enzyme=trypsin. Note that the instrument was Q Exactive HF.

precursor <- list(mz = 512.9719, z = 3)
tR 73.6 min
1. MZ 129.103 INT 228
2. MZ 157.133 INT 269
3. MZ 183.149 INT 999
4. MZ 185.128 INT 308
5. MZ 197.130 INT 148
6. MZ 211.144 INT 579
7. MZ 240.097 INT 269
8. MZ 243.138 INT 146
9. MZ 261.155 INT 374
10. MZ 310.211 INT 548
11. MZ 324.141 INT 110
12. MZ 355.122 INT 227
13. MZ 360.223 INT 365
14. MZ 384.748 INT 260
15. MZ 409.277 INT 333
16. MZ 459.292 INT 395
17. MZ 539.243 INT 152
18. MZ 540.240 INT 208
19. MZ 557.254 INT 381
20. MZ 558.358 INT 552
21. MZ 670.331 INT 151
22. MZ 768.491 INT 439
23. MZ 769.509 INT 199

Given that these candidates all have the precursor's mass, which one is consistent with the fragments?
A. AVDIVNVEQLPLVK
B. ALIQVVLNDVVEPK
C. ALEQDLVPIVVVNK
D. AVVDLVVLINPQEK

C fits best.

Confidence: 0.99
Labelled peaks: 183.149 int PI-CO, 211.144 int PI, 558.358 y5, 310.211 int LVP, 768.491 y7, 459.292 y4, 557.254 b5, 261.155 y2, 360.223 y3, 409.277 int VPIV, 185.128 b2, 157.133 a2, 384.748 y7^2, 539.243 b5-H2O, 670.331 b6